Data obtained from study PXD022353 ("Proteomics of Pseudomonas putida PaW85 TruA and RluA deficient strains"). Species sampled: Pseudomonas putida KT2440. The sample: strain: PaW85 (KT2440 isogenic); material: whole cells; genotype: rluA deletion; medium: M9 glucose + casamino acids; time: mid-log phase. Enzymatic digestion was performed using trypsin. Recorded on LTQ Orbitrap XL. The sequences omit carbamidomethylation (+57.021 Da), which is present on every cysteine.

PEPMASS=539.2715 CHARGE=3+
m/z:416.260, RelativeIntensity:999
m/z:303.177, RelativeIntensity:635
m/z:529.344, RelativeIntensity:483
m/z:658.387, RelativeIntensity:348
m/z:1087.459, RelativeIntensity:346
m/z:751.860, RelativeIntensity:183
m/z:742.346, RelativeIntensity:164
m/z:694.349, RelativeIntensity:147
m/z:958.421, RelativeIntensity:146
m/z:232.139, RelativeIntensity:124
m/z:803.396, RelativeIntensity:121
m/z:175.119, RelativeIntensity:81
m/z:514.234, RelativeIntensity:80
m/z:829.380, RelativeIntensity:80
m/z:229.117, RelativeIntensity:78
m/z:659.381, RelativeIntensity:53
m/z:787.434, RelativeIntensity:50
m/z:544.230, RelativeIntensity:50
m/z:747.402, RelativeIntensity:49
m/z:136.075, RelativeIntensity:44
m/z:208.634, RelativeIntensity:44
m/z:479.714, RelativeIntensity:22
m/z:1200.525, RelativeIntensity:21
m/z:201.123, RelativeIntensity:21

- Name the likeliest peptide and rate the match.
  LDGRGQDSEEIIAGR
ID confidence: confident

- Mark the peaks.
  175.119: y1; 201.123: a2; 208.634: y4(2+); 229.117: b2; 232.139: y2; 303.177: y3; 416.260: y4; 479.714: b9(2+); 529.344: y5; 544.230: b10(2+); 658.387: y6; 694.349: y13(2+); 742.346: b7; 751.860: y14(2+); 787.434: y7; 829.380: b8; 958.421: b9; 1087.459: b10

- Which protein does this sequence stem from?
  Guanylate kinase (gmk, Q88C87), residues 135 to 149.

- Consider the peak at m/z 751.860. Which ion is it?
  The peak at m/z 751.860 belongs to y14(2+), i.e. the last 14 residues (DGRGQDSEEIIAGR), charge 2+.

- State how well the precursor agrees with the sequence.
  The expected m/z is 539.2727, making the error -2.2 ppm.